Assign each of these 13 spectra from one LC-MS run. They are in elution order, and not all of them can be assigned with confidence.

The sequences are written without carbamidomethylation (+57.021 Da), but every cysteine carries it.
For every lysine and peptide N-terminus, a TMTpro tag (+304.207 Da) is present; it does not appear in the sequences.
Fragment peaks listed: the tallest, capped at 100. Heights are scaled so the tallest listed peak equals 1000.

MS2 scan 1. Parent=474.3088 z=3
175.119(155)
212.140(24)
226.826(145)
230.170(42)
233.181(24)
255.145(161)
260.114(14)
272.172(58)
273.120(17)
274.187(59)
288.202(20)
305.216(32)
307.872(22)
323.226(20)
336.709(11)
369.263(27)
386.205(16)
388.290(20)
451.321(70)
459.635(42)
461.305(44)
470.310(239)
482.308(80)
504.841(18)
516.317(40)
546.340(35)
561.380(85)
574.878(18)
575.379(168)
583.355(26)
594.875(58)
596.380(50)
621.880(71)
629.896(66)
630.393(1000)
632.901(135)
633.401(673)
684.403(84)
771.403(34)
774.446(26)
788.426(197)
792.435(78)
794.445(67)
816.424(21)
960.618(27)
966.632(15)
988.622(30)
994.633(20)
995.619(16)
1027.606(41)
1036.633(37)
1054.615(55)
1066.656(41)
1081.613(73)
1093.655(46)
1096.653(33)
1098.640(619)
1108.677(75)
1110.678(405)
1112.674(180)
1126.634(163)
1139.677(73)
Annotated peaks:
175.119,y1 +R
272.172,y2 +P
482.308,y4 +PL
583.355,y5 +T
684.403,y6 +T
369.263,b1^2 +K
470.310,b3^2 +TT
575.379,b5^2 +PL
255.145,y2-NH3
461.305,b3-H2O^2
305.216,whole tag
Hits:
  KTTPLPR	98%
Elemental formula: C52[13C]14H115N13[15N]4O16; Intensity explained: 17%; Protein's organism: Bdellovibrio bacteriovorus

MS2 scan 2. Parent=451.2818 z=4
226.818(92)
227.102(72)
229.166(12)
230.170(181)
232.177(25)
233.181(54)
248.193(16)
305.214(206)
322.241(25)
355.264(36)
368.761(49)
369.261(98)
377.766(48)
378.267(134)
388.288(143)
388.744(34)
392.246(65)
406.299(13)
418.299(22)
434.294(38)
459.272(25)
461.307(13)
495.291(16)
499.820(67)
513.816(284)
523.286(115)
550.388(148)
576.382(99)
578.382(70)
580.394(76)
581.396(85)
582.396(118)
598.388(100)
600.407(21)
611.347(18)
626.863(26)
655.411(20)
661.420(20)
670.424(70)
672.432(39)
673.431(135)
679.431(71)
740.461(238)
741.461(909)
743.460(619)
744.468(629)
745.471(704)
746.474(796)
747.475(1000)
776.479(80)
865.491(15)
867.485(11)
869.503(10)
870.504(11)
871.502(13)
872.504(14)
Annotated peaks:
550.388,y2 +VK
679.431,y3 +E
776.479,y4 +P
388.744,y4^2
392.246,b1 +S
523.286,b2 +M
513.816,b4^2 +AK
626.863,b6^2 +PE
434.294,y1-NH3
661.420,y3-H2O
495.291,a2
305.214,whole tag
Hits:
  SMAKPEVK	90%
Elemental formula: C62[13C]21H143N13[15N]6O21S; Intensity explained: 14%; Protein's organism: Bdellovibrio bacteriovorus

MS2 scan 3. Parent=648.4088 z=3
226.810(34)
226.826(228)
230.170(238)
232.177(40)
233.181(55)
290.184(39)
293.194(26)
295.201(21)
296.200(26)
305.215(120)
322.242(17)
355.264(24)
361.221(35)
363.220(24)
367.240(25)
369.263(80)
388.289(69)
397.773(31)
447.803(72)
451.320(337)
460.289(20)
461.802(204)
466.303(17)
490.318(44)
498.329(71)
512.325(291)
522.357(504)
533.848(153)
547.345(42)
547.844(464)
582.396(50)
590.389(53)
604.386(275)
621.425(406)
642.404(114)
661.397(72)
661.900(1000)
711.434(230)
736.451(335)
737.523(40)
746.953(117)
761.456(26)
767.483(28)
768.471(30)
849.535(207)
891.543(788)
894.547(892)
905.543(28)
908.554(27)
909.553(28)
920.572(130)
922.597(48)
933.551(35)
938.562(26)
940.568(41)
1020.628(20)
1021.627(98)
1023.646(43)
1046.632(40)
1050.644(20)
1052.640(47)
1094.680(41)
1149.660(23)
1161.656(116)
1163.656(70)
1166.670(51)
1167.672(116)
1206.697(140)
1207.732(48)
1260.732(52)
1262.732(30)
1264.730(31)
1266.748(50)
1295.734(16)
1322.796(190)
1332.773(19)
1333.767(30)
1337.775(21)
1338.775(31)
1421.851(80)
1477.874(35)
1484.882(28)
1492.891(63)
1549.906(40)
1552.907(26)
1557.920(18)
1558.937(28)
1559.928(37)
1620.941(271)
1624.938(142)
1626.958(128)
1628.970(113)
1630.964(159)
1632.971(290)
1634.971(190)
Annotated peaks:
451.320,y1 +K
522.357,y2 +A
621.425,y3 +V
736.451,y4 +D
849.535,y5 +L
920.572,y6 +A
1021.627,y7 +T
1206.697,y9 +GQ
737.523,b1 +K
369.263,b1^2
397.773,b2^2 +G
922.597,b3 +Q
461.802,b3^2
1023.646,b4 +T
512.325,b4^2
1094.680,b5 +A
547.844,b5^2
604.386,b6^2 +L
1322.796,b7 +D
661.900,b7^2
1421.851,b8 +V
711.434,b8^2
1492.891,b9 +A
746.953,b9^2
642.404,prec-H2O^3
305.215,whole tag
Hits:
  KGQTALDVAK	99%
Elemental formula: C68[13C]21H154N16[15N]6O24; Intensity explained: 49%; Protein's organism: Bdellovibrio bacteriovorus

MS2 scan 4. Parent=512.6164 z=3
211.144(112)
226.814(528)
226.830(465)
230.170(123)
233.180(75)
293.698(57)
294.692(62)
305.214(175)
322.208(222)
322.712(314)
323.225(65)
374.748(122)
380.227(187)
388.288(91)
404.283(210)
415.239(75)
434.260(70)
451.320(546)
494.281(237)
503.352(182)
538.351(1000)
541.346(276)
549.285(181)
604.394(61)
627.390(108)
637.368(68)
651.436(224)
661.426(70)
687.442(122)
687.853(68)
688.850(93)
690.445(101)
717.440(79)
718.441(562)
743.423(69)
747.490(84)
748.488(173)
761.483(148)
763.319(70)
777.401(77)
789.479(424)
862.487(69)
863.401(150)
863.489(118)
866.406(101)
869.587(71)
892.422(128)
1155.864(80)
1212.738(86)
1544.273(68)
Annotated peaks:
322.712,y5^2
380.227,y6^2 +D
494.281,y8^2 +ID
434.260,b1 +E
549.285,b2 +D
777.401,b4 +ID
892.422,b5 +D
415.239,y3-NH3
627.390,y5-NH3
305.214,whole tag
Hits:
  EDIDDLVTRR	90%
Elemental formula: C58[13C]7H111N17[15N]2O23; Intensity explained: 18%; Protein's organism: Bdellovibrio bacteriovorus
Probable second peptide in the scan: VVTGGAPISK (3+), giving y1 451.320, b2 503.352, y2 538.351, y3 651.436, b5 718.441, y4 748.488, b6 789.479

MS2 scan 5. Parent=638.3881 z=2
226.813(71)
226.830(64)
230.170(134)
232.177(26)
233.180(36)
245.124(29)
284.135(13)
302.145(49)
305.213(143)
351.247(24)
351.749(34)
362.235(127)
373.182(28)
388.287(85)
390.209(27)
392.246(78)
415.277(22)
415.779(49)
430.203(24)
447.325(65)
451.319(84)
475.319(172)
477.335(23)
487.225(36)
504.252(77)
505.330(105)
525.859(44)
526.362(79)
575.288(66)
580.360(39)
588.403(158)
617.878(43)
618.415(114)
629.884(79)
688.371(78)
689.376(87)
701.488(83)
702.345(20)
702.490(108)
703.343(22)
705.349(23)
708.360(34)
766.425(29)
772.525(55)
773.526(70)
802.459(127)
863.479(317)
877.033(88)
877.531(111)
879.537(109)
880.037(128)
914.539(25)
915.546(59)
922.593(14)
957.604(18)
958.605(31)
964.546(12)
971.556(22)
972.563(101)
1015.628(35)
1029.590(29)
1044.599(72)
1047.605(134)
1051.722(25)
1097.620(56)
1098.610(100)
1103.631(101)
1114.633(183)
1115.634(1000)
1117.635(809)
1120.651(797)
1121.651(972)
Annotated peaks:
390.209,y4
504.252,y6 +GG
575.288,y7 +A
688.371,y8 +L
914.539,y10 +II
362.235,b1 +G
475.319,b2 +I
588.403,b3 +I
701.488,b4 +L
772.525,b5 +A
957.604,b8 +GGA
245.124,y2-NH3
302.145,y3-NH3
373.182,y4-NH3
430.203,y5-NH3
487.225,y6-NH3
447.325,a2
305.213,whole tag
Hits:
  GIILAGGAGSR	90%
Elemental formula: C49[13C]7H99N15[15N]2O16; Intensity explained: 15%; Protein's organism: Bdellovibrio bacteriovorus

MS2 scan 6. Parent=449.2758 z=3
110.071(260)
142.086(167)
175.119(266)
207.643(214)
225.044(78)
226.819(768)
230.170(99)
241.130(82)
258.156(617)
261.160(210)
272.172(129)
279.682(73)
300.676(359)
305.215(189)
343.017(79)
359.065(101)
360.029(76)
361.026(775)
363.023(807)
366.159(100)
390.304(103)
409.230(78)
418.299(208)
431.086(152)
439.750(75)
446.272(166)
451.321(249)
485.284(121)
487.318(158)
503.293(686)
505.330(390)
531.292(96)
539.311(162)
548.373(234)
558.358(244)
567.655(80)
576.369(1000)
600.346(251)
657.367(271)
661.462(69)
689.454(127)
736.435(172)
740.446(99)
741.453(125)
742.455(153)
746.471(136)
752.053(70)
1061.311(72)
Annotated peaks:
175.119,y1 +R
446.272,y4 +GLT
503.293,y5 +G
600.346,y6 +P
300.676,y6^2
657.367,y7 +G
418.299,b1 +L
505.330,b2 +S
576.369,b3 +A
689.454,b4 +L
746.471,b5 +G
258.156,y2-H2O
485.284,y5-H2O
487.318,b2-H2O
558.358,b3-H2O
390.304,a1
548.373,a3
305.215,whole tag
Hits:
  LSALGPGGLTR	50%
  ISALGPGGLTR	50%
Mass alone cannot separate the I and L versions.

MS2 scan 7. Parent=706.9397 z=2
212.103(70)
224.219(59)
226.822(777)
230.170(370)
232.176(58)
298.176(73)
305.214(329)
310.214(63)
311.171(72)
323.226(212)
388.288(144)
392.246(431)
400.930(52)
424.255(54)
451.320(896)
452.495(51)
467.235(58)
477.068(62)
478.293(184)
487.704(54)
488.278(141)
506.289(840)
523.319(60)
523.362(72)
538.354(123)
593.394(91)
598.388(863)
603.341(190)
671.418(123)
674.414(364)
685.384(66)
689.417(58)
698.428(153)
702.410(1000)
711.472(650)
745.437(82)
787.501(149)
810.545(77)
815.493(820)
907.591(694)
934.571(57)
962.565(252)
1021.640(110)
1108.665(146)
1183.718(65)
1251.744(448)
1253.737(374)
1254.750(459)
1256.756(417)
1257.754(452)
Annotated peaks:
451.320,y1 +K
598.388,y2 +F
711.472,y3 +I
810.545,y4 +V
907.591,y5 +P
1021.640,y6 +N
392.246,b1 +S
506.289,b2 +N
603.341,b3 +P
702.410,b4 +V
815.493,b5 +I
962.565,b6 +F
488.278,b2-H2O
685.384,b4-NH3
478.293,a2
674.414,a4
787.501,a5
934.571,a6
698.428,prec-NH3^2
212.103,internal NP
310.214,internal PVI
311.171,internal NPV
424.255,internal NPVI
305.214,whole tag
Hits:
  SNPVIFK	99%
Elemental formula: C54[13C]14H111N11[15N]4O16; Intensity explained: 63%; Protein's organism: Bdellovibrio bacteriovorus

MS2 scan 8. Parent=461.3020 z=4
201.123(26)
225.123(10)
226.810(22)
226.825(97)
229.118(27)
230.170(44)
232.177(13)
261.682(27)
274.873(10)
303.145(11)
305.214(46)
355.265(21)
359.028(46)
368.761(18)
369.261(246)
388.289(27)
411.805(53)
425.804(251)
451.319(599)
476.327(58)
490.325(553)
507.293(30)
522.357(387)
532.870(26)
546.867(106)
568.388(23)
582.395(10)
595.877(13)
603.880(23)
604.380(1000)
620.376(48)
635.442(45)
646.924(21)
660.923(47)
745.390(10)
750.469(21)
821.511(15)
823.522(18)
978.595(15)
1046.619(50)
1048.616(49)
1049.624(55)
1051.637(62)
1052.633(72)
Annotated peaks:
451.319,y1 +K
522.357,y2 +A
261.682,y2^2
635.442,y3 +L
750.469,y4 +D
369.261,b1^2 +K
425.804,b2^2 +I
490.325,b3^2 +E
546.867,b4^2 +L
604.380,b5^2 +D
660.923,b6^2 +L
201.123,internal LD-CO
229.118,internal LD
305.214,whole tag
Hits:
  KIELDLAK	99%
Elemental formula: C66[13C]21H151N13[15N]6O22; Intensity explained: 78%; Protein's organism: Bdellovibrio bacteriovorus

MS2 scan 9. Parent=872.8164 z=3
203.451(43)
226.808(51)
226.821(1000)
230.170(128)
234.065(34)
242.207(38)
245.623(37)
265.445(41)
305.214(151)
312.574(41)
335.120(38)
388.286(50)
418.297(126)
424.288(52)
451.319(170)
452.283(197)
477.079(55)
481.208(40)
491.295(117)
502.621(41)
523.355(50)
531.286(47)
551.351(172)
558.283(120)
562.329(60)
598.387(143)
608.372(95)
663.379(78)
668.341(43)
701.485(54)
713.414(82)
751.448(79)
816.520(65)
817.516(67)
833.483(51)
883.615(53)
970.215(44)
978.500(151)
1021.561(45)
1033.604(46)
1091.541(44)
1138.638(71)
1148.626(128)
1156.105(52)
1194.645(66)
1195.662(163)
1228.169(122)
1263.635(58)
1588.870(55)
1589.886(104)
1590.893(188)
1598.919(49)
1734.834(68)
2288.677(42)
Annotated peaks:
451.319,y1 +K
883.615,y2 +K
751.448,y7^2
491.295,b1 +W
562.329,b2 +A
663.379,b3 +T
978.500,b5 +WE
558.283,b6^2 +H
305.214,whole tag
Hits:
  WATWEHFNELDKK	99%
Elemental formula: C104[13C]21H185N23[15N]6O31; Intensity explained: 19%; Protein's organism: Bdellovibrio bacteriovorus
Probable second peptide in the scan: FVGPQTVDFK (2+), giving b2 551.351, y2 598.387, b3 608.372, y3 713.414, b5 833.483, b7 1033.604, y7 1138.638, b8 1148.626, y8 1195.662

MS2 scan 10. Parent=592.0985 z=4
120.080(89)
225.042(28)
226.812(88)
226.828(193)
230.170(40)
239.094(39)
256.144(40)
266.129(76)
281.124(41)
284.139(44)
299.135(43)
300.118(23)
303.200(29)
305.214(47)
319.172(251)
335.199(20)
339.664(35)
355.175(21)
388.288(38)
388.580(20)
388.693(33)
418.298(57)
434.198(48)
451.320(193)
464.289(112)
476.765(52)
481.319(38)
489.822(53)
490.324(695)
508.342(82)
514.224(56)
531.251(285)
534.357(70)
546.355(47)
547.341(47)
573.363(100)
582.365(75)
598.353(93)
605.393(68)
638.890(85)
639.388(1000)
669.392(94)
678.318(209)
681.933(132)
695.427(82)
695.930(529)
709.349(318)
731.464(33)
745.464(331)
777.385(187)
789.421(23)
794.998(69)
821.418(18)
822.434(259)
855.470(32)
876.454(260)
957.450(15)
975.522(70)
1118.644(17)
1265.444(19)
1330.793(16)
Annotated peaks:
319.172,y3 +SGR
434.198,y4 +D
531.251,y5 +P
266.129,y5^2
678.318,y6 +F
339.664,y6^2
777.385,y7 +V
876.454,y8 +V
975.522,y9 +V
418.298,b1 +I
547.341,b2 +E
490.324,b3^2 +K
582.365,b5^2 +PS
639.388,b6^2 +N
695.930,b7^2 +I
745.464,b8^2 +V
794.998,b9^2 +V
514.224,y5-NH3
481.319,b3-H2O^2
573.363,b5-H2O^2
281.124,internal PSN-H2O
299.135,internal PSN
300.118,internal PDS
120.080,Imm-F
305.214,whole tag
Hits:
  IEKPSNIVVVFPDSGR	99%
Elemental formula: C95[13C]14H179N23[15N]4O30; Intensity explained: 65%; Protein's organism: Bdellovibrio bacteriovorus

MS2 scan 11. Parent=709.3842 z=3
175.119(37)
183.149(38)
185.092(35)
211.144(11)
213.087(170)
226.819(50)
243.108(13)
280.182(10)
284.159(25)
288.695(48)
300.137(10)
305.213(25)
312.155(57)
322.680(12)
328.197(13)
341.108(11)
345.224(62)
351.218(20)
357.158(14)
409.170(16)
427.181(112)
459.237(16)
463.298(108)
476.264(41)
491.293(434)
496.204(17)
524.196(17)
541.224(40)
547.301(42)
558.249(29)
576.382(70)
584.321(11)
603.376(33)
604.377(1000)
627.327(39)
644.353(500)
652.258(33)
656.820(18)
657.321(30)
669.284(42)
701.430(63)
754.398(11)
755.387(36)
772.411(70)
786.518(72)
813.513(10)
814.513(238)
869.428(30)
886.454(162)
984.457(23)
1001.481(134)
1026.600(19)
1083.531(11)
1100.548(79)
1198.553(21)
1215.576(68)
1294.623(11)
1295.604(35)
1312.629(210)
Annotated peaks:
175.119,y1 +R
345.224,y3 +GL
476.264,y4 +M
547.301,y5 +A
644.353,y6 +P
322.680,y6^2
772.411,y7 +Q
886.454,y8 +N
1001.481,y9 +D
1100.548,y10 +V
1215.576,y11 +D
1312.629,y12 +P
656.820,y12^2
491.293,b1 +W
604.377,b2 +I
701.430,b3 +P
814.513,b4 +I
1026.600,b6 +PD
328.197,y3-NH3
459.237,y4-NH3
627.327,y6-NH3
755.387,y7-NH3
869.428,y8-NH3
984.457,y9-NH3
1083.531,y10-NH3
1198.553,y11-NH3
1294.623,y12-H2O
1295.604,y12-NH3
463.298,a1
576.382,a2
786.518,a4
183.149,internal IP-CO
185.092,internal PD-CO
211.144,internal IP
213.087,internal PD
243.108,internal NQ
300.137,internal PAM
312.155,internal PDV
357.158,internal PAMG
427.181,internal PDVD
541.224,internal PDVDN
669.284,internal PDVDNQ
305.213,whole tag
Hits:
  WIPIPDVDNQPAMGLR	99%
Elemental formula: C90[13C]7H153N23[15N]2O26S; Intensity explained: 92%; Protein's organism: Bdellovibrio bacteriovorus

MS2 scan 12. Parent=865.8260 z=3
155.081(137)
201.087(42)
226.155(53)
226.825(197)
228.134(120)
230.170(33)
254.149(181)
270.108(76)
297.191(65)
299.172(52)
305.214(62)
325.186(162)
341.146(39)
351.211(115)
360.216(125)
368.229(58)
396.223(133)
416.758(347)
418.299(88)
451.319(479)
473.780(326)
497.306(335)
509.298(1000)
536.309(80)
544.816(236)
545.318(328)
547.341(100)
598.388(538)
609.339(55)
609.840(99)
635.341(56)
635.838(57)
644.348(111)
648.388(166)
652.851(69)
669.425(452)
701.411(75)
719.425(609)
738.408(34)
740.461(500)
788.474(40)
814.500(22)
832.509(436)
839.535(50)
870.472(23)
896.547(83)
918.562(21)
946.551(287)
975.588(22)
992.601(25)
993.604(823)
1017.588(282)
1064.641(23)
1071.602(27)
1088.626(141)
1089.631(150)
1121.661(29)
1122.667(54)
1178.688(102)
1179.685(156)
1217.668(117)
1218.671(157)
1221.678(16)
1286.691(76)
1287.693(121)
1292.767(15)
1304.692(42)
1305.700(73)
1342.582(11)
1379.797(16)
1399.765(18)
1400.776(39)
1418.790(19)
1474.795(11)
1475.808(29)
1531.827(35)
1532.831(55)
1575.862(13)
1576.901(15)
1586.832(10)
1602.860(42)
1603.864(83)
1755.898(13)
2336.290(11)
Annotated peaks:
451.319,y1 +K
598.388,y2 +F
669.425,y3 +A
740.461,y4 +A
839.535,y5 +V
896.547,y6 +G
993.604,y7 +P
497.306,y7^2
1064.641,y8 +A
1121.661,y9 +G
1178.688,y10 +G
418.299,b1 +L
547.341,b2 +E
648.388,b3 +T
719.425,b4 +A
832.509,b5 +L
946.551,b6 +N
1017.588,b7 +A
1088.626,b8 +A
1217.668,b9 +E
1304.692,b10 +S
1474.795,b12 +LG
1531.827,b13 +G
1602.860,b14 +A
701.411,b4-H2O
814.500,b5-H2O
1071.602,b8-NH3
1286.691,b10-H2O
1399.765,b11-H2O
918.562,a6
155.081,internal PG
201.087,internal AE
228.134,internal LN
254.149,internal PGV
299.172,internal ALN
325.186,internal APGV
396.223,internal PGVAA
305.214,whole tag
1089.631,b8 iso1
1218.671,b9 iso1
1532.831,b13 iso1
Hits:
  LETALNAAESLGGAPGVAAFK	99%
Elemental formula: C104[13C]14H193N25[15N]4O35; Intensity explained: 62%; Protein's organism: Bdellovibrio bacteriovorus

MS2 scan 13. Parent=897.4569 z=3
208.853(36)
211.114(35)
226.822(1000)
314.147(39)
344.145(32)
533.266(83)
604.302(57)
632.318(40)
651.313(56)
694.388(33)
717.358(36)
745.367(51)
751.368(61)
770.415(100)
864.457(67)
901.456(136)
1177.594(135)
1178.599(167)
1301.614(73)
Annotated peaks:
533.266,y5
604.302,y6 +A
751.368,y7 +F
864.457,y8 +L
1177.594,y11 +GQQ
770.415,b4
901.456,b5 +M
1301.614,b9
314.147,internal GQQ
344.145,internal IDD
1178.599,y11 iso1
Hits:
  FGFNMIDDGLVGQQLFAGEATR	90%
Elemental formula: C114[13C]7H185N29[15N]2O36S; Intensity explained: 42%; Protein's organism: Bdellovibrio bacteriovorus

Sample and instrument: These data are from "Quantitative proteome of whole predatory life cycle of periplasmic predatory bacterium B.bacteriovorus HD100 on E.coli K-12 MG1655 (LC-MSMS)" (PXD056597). Organism(s): Bdellovibrio bacteriovorus HD100. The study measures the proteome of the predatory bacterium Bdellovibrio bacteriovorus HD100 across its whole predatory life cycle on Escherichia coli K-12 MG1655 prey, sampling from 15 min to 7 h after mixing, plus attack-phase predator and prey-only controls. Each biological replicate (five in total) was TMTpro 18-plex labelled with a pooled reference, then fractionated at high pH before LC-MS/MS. Sample details: strain: HD100 and K-12 MG1655; material: cell pellet; genotype: wild type; medium: Ca/HEPES buffer. Protein digestion was performed with trypsin. Spectra from Orbitrap Fusion Lumos.